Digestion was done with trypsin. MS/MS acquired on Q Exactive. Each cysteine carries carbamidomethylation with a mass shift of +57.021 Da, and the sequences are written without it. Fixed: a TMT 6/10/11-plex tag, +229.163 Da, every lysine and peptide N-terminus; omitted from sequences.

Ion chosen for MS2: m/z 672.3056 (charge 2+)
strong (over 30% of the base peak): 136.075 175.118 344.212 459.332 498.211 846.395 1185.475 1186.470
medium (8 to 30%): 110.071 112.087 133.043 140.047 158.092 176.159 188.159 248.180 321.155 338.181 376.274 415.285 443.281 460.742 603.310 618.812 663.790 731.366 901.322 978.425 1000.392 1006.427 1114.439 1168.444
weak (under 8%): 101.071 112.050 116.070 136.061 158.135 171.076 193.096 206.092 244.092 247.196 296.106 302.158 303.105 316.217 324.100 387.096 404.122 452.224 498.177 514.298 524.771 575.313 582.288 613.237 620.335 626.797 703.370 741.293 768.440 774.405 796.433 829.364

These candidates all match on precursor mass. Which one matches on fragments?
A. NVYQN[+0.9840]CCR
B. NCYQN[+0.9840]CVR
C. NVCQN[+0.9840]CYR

C - NVCQN[+0.9840]CYR. Matches (b and y ions) = 5 for A, 3 for B and 13 for C.

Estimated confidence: confident
Fragment matches: {"Q immonium": 101.071, "R-NH3 immonium": 112.087, "C(cam) immonium": 133.043, "Y immonium": 136.075, "y1-NH3": 158.092, "y1": 175.118, "int. QN[+0.9840]": 244.092, "int. CY-CO": 296.106, "a1": 316.217, "y2-NH3": 321.155, "int. CY": 324.100, "y2": 338.181, "b1": 344.212, "int. CQN[+0.9840]": 404.122, "a2": 415.285, "b2": 443.281, "y3": 498.211, "a3": 575.313, "b3": 603.310, "y4": 613.237, "precursor-NH3²⁺": 663.790, "a4": 703.370, "b4": 731.366, "y5": 741.293, "b5-NH3": 829.364, "b5": 846.395, "y6": 901.322, "a6": 978.425, "y7": 1000.392, "b6": 1006.427}